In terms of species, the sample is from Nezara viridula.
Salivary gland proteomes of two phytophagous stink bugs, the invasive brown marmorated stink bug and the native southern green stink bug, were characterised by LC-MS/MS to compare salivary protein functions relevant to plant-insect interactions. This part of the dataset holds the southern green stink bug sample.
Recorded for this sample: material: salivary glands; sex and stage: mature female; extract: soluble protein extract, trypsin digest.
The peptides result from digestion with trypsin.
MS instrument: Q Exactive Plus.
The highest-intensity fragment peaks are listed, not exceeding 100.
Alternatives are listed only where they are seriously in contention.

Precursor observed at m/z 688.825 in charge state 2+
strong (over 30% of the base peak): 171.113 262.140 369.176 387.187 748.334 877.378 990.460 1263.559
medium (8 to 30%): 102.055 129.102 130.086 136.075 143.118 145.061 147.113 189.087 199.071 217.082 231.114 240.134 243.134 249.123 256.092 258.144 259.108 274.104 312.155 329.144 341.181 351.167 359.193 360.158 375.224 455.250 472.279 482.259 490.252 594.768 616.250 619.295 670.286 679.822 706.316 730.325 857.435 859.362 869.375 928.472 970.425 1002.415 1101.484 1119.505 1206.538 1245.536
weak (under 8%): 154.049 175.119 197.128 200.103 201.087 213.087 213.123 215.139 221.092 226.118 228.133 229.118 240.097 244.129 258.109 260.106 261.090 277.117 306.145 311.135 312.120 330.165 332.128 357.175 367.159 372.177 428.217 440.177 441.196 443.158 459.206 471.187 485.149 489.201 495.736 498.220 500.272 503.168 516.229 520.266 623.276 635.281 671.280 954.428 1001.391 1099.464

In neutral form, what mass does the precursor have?
Evaluating 2 × (m/z − 1.00728) gives 1375.635 Da.

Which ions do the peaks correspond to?
147.11 -> y1; 262.14 -> y2; 375.22 -> y3; 490.25 -> y4; 619.30 -> y5; 748.33 -> y6; 877.38 -> y7; 990.46 -> y8; 495.74 -> y8²⁺; 1119.51 -> y9; 1206.54 -> y10; 1263.56 -> y11; 171.11 -> b2; 258.14 -> b3; 387.19 -> b4; 500.27 -> b5; 129.10 -> y1-H2O; 130.09 -> y1-NH3; 244.13 -> y2-H2O; 730.33 -> y6-H2O; 859.36 -> y7-H2O; 594.77 -> y10-H2O²⁺; 623.28 -> y11-H2O²⁺; 240.13 -> b3-H2O; 369.18 -> b4-H2O; 482.26 -> b5-H2O; 143.12 -> a2; 359.19 -> a4; 472.28 -> a5; 679.82 -> prec-H2O²⁺; 145.06 -> internal-GS; 189.09 -> internal-SE-CO; 199.07 -> internal-SE-H2O; 215.14 -> internal-EL-CO; 217.08 -> internal-SE; 229.12 -> internal-DI; 243.13 -> internal-EL; 256.09 -> internal-GSE-H2O; 274.10 -> internal-GSE; 312.16 -> internal-SEL-H2O; 330.17 -> internal-SEL; 372.18 -> internal-ELE; 459.21 -> internal-SELE; 102.06 -> imm E

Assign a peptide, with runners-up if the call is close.
LGSELEEEDIDK
ID confidence: high, 99%

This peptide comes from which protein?
Programmed cell death protein 4 (NEZAVI_LOCUS9859, A0A9P0HEV2), residues 94 to 105.

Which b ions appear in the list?
b2, b3, b4 and b5.

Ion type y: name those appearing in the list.
y1, y2, y3, y4, y5, y6, y7, y8, y9, y10 and y11.